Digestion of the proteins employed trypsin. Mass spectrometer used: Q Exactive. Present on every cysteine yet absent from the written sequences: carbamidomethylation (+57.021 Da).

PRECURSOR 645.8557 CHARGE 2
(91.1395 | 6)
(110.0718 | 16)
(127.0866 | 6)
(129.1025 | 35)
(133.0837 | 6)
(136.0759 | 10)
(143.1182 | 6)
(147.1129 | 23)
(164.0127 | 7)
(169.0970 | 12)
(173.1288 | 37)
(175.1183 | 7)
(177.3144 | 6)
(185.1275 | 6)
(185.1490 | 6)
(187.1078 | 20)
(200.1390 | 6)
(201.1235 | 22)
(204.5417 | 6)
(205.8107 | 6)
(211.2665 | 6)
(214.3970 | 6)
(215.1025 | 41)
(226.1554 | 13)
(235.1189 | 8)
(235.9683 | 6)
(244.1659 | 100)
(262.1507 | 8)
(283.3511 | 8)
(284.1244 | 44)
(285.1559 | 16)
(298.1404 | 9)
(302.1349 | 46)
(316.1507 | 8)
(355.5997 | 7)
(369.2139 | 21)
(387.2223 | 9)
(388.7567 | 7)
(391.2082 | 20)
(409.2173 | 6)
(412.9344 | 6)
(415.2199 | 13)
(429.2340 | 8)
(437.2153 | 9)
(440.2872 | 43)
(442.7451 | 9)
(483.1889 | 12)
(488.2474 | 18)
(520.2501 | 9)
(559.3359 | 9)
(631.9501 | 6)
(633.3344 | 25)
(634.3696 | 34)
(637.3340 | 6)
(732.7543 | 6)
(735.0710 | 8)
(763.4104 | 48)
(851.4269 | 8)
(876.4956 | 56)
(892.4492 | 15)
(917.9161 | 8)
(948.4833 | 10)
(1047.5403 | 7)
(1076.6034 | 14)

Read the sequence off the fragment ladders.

The neutral mass calculated from the precursor m/z 645.8557 and charge 2+ is 1289.697 Da.

Start at 19.018 (water plus a proton) and follow the y series from the C-terminus:
y1 147.1129: +128.0951 = K
y2 244.1659: +97.0530 = P
y4 440.2872: +196.1213 = a gap that may be P + V (this step gives no order)
y6 634.3696: +194.0824 = a gap that may be G + H (this step gives no order)
y7 763.4104: +129.0408 = E
y8 876.4956: +113.0852 = L/I
y10 1076.6034: +200.1078 = a gap that may be L/I + S, or T + V (this step gives no order)
From: last y ion; to: whole peptide (MH+); difference: 214.10 = a gap that may be D + V (this step gives no order)

b ladder as read from the N-terminus, with a proton (1.007) as the base:
b2 215.1025: +214.0952 = a gap that may be D + V (this step gives no order)
b3 302.1349: +87.0324 = S
b4 415.2199: +113.0850 = L/I
b(n) 851.4269: +436.2070 = residues not identified by this step
b(n) 948.4833: +97.0564 = P
b(n) 1047.5403: +99.0570 = V
MH+ minus water minus the last b ion: 225.15 = a gap that may be K + P (this step gives no order)

Partial sequence: [214.0952]SLLE[194.0824]PVPK. Mass does not tell L from I, so L stands for either.

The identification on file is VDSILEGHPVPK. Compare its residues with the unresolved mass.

214.0952 = VD (calculated 214.095)
194.0824 = GH (calculated 194.080)
Total: 1289.698 Da calculated, 1289.697 Da from the precursor.

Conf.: near certain, 99%
What each peak is:
mz,ion
110.07,Imm-H
129.10,y1-18
147.11,y1
173.13,int(SI-28)
187.11,a2
201.12,int(SI)
215.10,b2
226.16,y2-18
235.12,int(HP)
244.17,y2
284.12,b3-18
298.14,int(DSI-18)
302.13,b3
316.15,int(DSI)
387.22,a4
391.21,int(GHPV)
415.22,b4
429.23,int(DSIL)
437.22,int(LEGH)
440.29,y4
634.37,y6
763.41,y7
851.43,b8
876.50,y8
948.48,b9
1047.54,b10
1076.60,y10